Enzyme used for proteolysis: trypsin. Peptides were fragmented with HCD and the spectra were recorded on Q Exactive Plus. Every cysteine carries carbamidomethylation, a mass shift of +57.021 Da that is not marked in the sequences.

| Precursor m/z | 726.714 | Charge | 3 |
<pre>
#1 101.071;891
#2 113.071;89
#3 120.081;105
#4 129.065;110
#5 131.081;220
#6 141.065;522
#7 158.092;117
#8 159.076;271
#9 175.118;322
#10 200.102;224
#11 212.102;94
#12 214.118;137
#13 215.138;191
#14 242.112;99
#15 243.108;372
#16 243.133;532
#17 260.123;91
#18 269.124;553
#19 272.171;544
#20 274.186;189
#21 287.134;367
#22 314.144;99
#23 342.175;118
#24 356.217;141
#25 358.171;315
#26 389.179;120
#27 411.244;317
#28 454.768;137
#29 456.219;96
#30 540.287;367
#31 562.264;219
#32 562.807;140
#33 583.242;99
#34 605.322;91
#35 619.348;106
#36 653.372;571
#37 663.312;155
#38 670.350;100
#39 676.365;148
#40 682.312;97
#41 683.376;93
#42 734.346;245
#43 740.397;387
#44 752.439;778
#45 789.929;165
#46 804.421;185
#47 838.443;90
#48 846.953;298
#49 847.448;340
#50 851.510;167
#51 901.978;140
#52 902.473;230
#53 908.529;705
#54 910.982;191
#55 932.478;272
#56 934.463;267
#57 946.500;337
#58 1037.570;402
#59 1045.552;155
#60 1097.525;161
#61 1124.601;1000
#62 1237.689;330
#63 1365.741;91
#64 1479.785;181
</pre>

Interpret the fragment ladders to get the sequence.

The precursor is at m/z 726.714, its charge is 3+, and its neutral mass is 2177.120 Da.

From a start of water plus a proton (19.018), the y ions read from the C-terminal end:
y1 175.118: +156.100 = R
y2 274.186: +99.068 = V
y3 411.244: +137.058 = H
y4 540.287: +129.043 = E
y5 653.372: +113.085 = L/I
y6 752.439: +99.067 = V
y7 851.510: +99.071 = V
y8 908.529: +57.019 = G
y9 1037.570: +129.041 = E
y10 1124.601: +87.031 = S
y11 1237.689: +113.088 = L/I
y12 1365.741: +128.052 = Q
y13 1479.785: +114.044 = N
Between the last y ion and the whole peptide (MH+): 698.34 = a stretch that the mass alone does not identify

b ions read from the N-terminal end; the starting point is a proton (1.007):
b2 159.076: +158.069 = possibly A + S, or G + T
b3 287.134: +128.058 = Q
b4 358.171: +71.037 = A

From b 358.171, y 1479.785 and the neutral mass: 341.18 = a stretch that the mass alone does not identify

Partial sequence: [gap 158.069]QA[gap 341.18]NQLSEGVVLEHVR. L = Leu or Ile.

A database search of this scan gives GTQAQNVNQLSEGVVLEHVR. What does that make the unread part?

GT accounts for the 158.069 gap (calc. 158.069).
QNV accounts for the 341.18 gap (calc. 341.170).
Its calculated mass is 2177.119 Da, and the precursor gives 2177.120.

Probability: 0.99
Peak assignments:
| m/z | ion |
|---|---|
| 175.118 | y1 |
| 274.186 | y2 |
| 411.244 | y3 |
| 540.287 | y4 |
| 653.372 | y5 |
| 752.439 | y6 |
| 851.510 | y7 |
| 908.529 | y8 |
| 454.768 | y8²⁺ |
| 1037.570 | y9 |
| 1124.601 | y10 |
| 562.807 | y10²⁺ |
| 1237.689 | y11 |
| 619.348 | y11²⁺ |
| 1365.741 | y12 |
| 683.376 | y12²⁺ |
| 1479.785 | y13 |
| 740.397 | y13²⁺ |
| 789.929 | y14²⁺ |
| 846.953 | y15²⁺ |
| 910.982 | y16²⁺ |
| 946.500 | y17²⁺ |
| 159.076 | b2 |
| 287.134 | b3 |
| 358.171 | b4 |
| 158.092 | y1-NH3 |
| 838.443 | y15-NH3²⁺ |
| 901.978 | y16-H2O²⁺ |
| 902.473 | y16-NH3²⁺ |
| 141.065 | b2-H2O |
| 269.124 | b3-H2O |
| 583.242 | b6-NH3 |
| 682.312 | b7-NH3 |
| 131.081 | a2 |
| 200.102 | internal QA |
| 214.118 | internal NV |
| 215.138 | internal LE-CO |
| 243.108 | internal QN |
| 243.133 | internal LE |
| 314.144 | internal AQN |
| 342.175 | internal QNV |
| 456.219 | internal QNVN |
| 101.071 | immonium Q |
| 847.448 | y15²⁺ 13C |
Further peaks fit a co-eluting peptide: SATFLQQATETVR/2 at m/z 726.38, with b3 260.123, y5 605.322, y6 676.365, y7 804.421, y8 932.478